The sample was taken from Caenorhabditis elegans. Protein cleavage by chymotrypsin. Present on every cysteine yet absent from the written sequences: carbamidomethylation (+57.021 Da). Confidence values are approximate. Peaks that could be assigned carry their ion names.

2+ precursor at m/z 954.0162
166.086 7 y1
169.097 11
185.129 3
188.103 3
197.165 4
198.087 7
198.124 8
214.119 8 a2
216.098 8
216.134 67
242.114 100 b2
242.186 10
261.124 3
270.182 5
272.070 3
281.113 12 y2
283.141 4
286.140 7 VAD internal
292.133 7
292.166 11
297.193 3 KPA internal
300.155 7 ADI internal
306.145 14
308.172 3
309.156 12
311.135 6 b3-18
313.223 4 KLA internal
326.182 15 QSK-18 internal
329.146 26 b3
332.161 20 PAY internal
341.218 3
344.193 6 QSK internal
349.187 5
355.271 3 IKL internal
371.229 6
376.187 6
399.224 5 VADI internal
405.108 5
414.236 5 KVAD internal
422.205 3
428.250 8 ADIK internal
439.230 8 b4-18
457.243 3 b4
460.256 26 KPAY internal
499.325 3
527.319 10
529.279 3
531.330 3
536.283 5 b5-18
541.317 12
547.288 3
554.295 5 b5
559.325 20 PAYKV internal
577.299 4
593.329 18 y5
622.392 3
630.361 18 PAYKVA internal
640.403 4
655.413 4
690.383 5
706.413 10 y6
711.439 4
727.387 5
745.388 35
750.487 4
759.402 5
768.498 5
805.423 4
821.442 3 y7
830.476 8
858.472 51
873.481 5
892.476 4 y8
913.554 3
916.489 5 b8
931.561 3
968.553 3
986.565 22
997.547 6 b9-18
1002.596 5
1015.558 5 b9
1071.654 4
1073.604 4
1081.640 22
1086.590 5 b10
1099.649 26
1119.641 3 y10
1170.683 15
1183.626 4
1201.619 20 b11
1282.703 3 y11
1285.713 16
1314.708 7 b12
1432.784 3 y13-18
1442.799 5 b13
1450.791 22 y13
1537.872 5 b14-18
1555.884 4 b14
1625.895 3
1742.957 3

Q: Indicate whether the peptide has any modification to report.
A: Yes, as follows: acetylation on the N-terminus.

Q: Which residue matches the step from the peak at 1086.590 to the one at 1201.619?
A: The spacing of 115.029 matches aspartate (D), whose residue mass is 115.027.

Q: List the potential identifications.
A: [Acetyl]-AQSKPAYKVADIKLADF, probability 99%

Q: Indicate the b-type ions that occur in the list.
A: b2, b3, b4, b5, b8, b9, b10, b11, b12, b13 and b14.

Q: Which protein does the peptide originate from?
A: Adenosylhomocysteinase (ahcy-1, P27604), residues 2 to 18.